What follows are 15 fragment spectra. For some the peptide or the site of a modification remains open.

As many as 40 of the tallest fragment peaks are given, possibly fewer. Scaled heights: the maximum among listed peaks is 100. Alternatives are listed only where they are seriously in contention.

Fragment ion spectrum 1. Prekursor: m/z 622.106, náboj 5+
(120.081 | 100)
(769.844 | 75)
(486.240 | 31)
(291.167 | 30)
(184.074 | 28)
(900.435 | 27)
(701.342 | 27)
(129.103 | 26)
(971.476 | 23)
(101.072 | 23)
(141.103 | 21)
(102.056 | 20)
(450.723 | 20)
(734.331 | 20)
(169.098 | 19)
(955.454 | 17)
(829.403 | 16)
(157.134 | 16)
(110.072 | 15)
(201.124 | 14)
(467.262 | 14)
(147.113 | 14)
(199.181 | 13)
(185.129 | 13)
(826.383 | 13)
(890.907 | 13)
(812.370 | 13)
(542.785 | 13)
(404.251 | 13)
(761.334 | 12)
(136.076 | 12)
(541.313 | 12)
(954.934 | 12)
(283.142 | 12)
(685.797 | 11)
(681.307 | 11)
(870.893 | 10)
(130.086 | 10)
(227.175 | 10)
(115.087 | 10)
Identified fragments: nothing assigned
Rank 1: no reliable match

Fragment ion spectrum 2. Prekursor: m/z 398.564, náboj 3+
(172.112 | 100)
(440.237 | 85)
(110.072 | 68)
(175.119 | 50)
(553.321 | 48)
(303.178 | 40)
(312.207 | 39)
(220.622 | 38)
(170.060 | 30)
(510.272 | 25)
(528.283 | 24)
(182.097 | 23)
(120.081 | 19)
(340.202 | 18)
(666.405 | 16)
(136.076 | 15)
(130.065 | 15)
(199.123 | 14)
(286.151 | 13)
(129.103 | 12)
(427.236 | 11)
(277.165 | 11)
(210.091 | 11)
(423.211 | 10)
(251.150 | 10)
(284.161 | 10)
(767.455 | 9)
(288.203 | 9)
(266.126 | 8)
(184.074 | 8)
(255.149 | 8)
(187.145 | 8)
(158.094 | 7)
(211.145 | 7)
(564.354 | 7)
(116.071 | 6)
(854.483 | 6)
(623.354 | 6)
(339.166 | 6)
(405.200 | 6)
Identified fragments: nothing assigned
Rank 1: none found

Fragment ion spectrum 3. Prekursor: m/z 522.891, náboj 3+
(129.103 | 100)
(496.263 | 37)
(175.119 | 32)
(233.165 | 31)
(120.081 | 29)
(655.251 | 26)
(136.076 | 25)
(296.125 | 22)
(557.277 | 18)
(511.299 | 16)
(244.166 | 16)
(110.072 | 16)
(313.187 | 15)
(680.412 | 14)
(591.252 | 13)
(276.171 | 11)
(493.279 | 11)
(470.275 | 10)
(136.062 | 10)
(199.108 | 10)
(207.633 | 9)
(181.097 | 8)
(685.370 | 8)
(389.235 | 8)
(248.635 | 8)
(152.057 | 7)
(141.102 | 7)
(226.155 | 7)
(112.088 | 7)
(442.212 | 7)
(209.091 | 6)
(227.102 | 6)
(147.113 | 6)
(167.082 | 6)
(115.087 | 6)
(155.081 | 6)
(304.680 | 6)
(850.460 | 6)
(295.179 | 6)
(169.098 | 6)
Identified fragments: 175.12 is y1 +R, 496.26 is y4 +PSH, 248.64 is y4(2+), 850.46 is y8, 110.07 is H immonium, 112.09 is R-NH3 immonium, 136.08 is Y immonium
Rank 1: ADS(+79.97)YAEPGSLPSHR (possible, 40%); or ADSY(+79.97)AEPGSLPSHR (unlikely, 15%)

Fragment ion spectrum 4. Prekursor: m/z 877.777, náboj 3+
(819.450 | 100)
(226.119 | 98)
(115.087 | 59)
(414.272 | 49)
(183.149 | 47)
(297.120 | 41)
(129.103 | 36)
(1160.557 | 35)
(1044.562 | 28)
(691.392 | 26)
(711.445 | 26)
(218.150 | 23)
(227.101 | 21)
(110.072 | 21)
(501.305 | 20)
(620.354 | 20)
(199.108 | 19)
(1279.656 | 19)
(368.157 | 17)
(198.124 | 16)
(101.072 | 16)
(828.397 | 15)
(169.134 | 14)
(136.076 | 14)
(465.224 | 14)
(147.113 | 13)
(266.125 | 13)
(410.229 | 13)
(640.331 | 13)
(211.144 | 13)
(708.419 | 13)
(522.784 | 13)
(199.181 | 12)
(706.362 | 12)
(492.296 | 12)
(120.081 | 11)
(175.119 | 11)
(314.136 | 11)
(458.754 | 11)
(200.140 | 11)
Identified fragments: 147.11 is y1 +K, 218.15 is y2 +A, 414.27 is y4 +PV, 501.31 is y5 +S, 711.45 is y7 +PL, 492.30 is b4, 620.35 is b5 +Q, 691.39 is b6 +A, 819.45 is b7 +Q, 410.23 is b7(2+), 458.75 is b8(2+) +P, 1044.56 is b9 +Q, 522.78 is b9(2+), 129.10 is y1-H2O, 200.14 is y2-H2O, 1279.66 is y13-H3PO4, 640.33 is y13-H3PO4(2+), 199.18 is a2, 183.15 is internal PL-CO, 198.12 is internal QP-CO, 211.14 is internal PL, 226.12 is internal QP, 266.13 is internal QH, 314.14 is internal PES, 465.22 is internal QHQA, 101.07 is Q immonium, 110.07 is H immonium
Rank 1: ILQHQAQPQPLPESADS(+79.97)PLSPVAK (probable, 85%); or ILQHQAQPQPLPES(+79.97)ADSPLSPVAK (unlikely, 15%)

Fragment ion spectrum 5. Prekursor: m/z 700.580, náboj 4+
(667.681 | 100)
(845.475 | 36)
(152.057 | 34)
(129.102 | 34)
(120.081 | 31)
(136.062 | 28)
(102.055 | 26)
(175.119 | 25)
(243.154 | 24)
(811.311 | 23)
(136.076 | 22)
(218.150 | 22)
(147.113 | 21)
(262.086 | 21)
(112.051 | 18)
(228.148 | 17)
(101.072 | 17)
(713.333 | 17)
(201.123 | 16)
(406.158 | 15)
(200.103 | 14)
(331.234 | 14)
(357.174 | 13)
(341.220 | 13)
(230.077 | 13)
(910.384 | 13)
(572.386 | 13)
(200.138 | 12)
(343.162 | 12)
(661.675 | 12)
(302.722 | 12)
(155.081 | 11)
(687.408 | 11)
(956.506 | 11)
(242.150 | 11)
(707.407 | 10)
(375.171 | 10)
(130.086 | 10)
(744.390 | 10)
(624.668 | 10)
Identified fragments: 147.11 is y1 +K, 218.15 is y2 +A, 331.23 is y3 +I, 572.39 is y5 +LQ, 687.41 is y6 +D, 845.48 is y8 +GT, 228.15 is b2 +RA, 811.31 is b8, 406.16 is b8(2+), 910.38 is b9 +V, 129.10 is y1-H2O, 130.09 is y1-NH3, 200.14 is y2-H2O, 201.12 is y2-NH3, 956.51 is y9-NH3, 713.33 is b8-H3PO4, 357.17 is b8-H3PO4(2+), 343.16 is internal IND, 375.17 is internal M(+15.99)NI, 101.07 is Q immonium, 102.06 is E immonium
Rank 1: RAS(+79.97)SSANGVM(+15.99)NINDLEAQGTDLQIAK (unlikely, 30%); or RASS(+79.97)SANGVM(+15.99)NINDLEAQGTDLQIAK (unlikely, 30%); or RASSS(+79.97)ANGVM(+15.99)NINDLEAQGTDLQIAK (unlikely, 30%)

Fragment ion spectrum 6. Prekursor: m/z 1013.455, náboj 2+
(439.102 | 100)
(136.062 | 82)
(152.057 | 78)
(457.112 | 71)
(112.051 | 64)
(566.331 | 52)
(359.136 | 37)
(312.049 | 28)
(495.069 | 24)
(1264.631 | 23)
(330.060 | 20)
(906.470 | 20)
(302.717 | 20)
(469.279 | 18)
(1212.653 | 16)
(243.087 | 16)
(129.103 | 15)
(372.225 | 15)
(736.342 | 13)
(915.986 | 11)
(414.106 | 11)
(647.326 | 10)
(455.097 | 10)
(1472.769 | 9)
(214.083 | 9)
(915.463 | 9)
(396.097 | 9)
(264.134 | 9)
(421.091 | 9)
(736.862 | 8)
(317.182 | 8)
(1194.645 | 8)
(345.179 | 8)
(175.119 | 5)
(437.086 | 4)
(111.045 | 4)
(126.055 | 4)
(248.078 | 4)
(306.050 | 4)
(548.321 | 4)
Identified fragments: 372.23 is y4, 469.28 is y5 +P, 566.33 is y6 +P, 345.18 is b4, 129.10 is y1-H2O, 214.08 is b3-H2O, 317.18 is a4
Rank 1: SSGLSSVPAS(+79.97)RPSS(+79.97)PPPGAK (unlikely, 10%); or SSGLSS(+79.97)VPASRPSS(+79.97)PPPGAK (unlikely, 10%); or S(+79.97)SGLSSVPASRPSS(+79.97)PPPGAK (unlikely, 10%); or SSGLS(+79.97)SVPASRPSS(+79.97)PPPGAK (unlikely, 10%)

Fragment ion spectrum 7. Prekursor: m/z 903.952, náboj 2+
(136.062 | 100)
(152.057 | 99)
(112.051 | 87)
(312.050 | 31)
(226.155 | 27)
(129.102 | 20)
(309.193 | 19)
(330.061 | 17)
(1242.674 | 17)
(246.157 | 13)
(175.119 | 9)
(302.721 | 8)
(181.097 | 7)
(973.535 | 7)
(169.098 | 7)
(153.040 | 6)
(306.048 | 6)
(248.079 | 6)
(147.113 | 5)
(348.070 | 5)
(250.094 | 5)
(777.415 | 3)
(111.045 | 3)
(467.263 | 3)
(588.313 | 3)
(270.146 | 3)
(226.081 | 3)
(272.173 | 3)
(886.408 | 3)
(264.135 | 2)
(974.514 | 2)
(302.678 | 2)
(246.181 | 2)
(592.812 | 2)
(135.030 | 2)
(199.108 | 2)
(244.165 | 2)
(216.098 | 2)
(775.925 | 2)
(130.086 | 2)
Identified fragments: 147.11 is y1 +K, 246.18 is y2 +V, 777.42 is y8, 973.54 is y10 +PV, 1242.67 is y13 +PAT, 129.10 is y1-H2O, 130.09 is y1-NH3, 775.93 is y16-H3PO4(2+), 467.26 is b5-H3PO4
Rank 1: TGT(+79.97)PKPATPVAGTSTNVK (likely, 75%); or T(+79.97)GTPKPATPVAGTSTNVK (unlikely, 10%)

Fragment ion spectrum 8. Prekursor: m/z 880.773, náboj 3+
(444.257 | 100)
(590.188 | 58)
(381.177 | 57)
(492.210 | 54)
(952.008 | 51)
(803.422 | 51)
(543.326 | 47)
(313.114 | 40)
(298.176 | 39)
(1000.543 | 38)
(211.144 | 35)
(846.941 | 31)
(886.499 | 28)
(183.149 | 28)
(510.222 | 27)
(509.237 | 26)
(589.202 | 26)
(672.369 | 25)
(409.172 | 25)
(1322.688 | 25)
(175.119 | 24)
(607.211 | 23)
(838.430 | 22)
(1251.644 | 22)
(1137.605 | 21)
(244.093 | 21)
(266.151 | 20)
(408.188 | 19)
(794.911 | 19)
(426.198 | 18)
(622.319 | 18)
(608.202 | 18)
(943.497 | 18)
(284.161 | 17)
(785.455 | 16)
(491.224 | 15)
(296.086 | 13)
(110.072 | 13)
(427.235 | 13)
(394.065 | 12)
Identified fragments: 175.12 is y1 +R, 444.26 is y4 +PAT, 543.33 is y5 +V, 672.37 is y6 +E, 785.46 is y7 +I, 886.50 is y8 +T, 1000.54 is y9 +N, 1137.61 is y10 +H, 1251.64 is y11 +N, 1322.69 is y12 +A, 803.42 is y15(2+) +PSV, 846.94 is y16(2+) +S, 952.01 is y18(2+) +PL, 244.09 is b2 +QD, 427.24 is y4-NH3, 794.91 is y15-NH3(2+), 838.43 is y16-NH3(2+), 943.50 is y18-NH3(2+), 313.11 is b3-H3PO4, 394.07 is b3-NH3, 426.20 is b4-H3PO4, 607.21 is b5-H2O, 608.20 is b5-NH3, 183.15 is internal IP-CO, 211.14 is internal IP, 266.15 is internal PSV-H2O, 284.16 is internal PSV, 298.18 is internal PLS, 110.07 is H immonium
Rank 1: QDS(+79.97)LTIPLSPSVANHNTIEVPATR (probable, 90%); or QDSLT(+79.97)IPLSPSVANHNTIEVPATR (unlikely, 5%)

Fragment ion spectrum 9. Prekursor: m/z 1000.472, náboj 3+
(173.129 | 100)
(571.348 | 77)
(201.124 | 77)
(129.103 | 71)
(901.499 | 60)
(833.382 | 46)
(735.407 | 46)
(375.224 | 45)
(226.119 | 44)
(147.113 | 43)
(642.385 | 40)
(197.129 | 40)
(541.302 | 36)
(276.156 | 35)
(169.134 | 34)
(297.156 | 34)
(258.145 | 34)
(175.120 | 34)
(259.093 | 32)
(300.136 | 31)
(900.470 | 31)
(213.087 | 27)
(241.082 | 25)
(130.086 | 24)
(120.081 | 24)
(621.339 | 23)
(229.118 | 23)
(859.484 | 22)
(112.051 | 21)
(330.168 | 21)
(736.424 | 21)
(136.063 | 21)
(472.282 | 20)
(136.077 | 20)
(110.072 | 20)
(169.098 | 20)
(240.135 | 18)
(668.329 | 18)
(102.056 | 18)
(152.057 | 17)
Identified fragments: nothing assigned
Rank 1: no reliable match

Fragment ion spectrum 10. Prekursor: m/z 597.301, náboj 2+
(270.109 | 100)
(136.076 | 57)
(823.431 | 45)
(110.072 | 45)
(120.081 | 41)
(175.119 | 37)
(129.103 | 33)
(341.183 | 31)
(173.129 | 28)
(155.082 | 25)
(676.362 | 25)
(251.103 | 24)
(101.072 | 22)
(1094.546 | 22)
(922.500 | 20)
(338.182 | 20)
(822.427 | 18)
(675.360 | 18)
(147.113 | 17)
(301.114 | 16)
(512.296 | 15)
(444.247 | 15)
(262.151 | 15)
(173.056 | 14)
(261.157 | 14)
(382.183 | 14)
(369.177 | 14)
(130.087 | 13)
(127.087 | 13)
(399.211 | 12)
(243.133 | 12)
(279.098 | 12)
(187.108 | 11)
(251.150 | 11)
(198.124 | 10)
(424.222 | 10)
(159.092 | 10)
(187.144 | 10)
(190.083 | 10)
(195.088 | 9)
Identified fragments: 147.11 is y1 +K, 444.25 is y4 +PAE, 279.10 is b2 +DY, 129.10 is y1-H2O, 130.09 is y1-NH3, 251.10 is a2, 136.08 is Y immonium, 159.09 is W immonium
Rank 1: DYLAWTPAEK (unlikely, 35%)

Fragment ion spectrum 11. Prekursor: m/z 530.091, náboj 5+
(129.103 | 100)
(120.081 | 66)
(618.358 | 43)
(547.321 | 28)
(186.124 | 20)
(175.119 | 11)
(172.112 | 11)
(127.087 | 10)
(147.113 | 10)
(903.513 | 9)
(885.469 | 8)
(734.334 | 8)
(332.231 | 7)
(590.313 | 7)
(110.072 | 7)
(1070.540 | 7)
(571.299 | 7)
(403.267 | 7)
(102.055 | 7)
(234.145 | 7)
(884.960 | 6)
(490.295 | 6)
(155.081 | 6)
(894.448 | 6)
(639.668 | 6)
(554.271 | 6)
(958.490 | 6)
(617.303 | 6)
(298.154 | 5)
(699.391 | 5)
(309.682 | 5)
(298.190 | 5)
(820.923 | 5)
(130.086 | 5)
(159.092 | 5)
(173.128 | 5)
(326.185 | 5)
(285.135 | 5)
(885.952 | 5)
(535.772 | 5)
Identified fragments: nothing assigned
Rank 1: not identified

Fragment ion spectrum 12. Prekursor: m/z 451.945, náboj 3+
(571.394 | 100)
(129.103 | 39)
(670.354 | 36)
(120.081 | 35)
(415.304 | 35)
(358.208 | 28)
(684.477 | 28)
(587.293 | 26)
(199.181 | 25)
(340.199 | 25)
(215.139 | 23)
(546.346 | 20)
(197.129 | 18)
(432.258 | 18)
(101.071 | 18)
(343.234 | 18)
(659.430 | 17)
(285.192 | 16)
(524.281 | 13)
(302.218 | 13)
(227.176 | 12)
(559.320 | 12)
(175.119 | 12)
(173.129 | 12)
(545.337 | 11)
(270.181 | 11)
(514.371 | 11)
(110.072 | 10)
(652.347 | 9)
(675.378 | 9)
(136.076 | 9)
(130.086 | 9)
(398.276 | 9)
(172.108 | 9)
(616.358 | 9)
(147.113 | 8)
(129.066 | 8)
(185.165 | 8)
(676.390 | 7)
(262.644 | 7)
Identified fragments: nothing assigned
Rank 1: not identified

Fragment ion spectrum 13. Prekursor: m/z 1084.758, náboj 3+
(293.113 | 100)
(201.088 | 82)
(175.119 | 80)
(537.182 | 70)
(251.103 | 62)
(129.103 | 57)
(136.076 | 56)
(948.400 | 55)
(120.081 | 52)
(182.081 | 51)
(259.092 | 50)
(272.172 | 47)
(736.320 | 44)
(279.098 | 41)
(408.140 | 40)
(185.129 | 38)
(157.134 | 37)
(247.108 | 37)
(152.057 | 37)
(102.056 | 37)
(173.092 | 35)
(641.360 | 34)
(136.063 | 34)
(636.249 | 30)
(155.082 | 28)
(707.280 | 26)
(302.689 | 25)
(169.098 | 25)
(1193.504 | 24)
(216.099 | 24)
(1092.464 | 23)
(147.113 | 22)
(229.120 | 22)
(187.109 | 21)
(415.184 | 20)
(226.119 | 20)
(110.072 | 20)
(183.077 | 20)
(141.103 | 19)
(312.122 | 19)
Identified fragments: 175.12 is y1 +R, 736.32 is y5, 948.40 is y7 +PD, 1092.46 is y9 +GS, 1193.50 is y10 +T, 185.13 is b2 +IA, 157.13 is a2, 120.08 is F immonium
Rank 1: IATNDNVFADRDDDNTS(+79.97)DTGSPDNWC(+57.02)TR (unlikely, 30%); or IATNDNVFADRDDDNT(+79.97)SDTGSPDNWC(+57.02)TR (unlikely, 15%); or IAT(+79.97)NDNVFADRDDDNTSDTGSPDNWC(+57.02)TR (unlikely, 15%)

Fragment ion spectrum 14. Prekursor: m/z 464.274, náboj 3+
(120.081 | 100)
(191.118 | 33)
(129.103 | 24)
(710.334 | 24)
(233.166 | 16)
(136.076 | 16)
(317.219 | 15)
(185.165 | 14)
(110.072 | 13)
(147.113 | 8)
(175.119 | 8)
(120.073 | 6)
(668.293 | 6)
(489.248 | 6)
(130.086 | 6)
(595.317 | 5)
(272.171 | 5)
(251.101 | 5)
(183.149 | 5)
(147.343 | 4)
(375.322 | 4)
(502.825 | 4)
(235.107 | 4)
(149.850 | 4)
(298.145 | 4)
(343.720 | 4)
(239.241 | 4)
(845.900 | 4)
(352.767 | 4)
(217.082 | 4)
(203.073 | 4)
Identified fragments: nothing assigned
Rank 1: no confident match

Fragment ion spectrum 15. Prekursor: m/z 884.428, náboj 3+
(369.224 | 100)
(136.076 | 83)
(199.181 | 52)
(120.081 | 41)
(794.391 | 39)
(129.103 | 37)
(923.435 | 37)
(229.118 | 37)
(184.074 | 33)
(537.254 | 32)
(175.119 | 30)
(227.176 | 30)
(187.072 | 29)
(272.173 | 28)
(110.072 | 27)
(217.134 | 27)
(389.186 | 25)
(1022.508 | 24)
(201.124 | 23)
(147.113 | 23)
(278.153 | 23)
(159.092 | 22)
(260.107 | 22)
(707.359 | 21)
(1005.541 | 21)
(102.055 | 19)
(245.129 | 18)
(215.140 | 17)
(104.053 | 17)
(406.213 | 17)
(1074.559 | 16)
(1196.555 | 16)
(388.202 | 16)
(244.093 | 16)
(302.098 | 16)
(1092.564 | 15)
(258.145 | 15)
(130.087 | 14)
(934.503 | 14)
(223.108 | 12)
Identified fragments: nothing assigned
Rank 1: no reliable match

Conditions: Material from Neurospora crassa was analysed. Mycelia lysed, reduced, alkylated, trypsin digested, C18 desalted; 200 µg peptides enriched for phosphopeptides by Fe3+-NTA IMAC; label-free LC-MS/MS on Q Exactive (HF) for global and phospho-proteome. The digest was prepared with trypsin.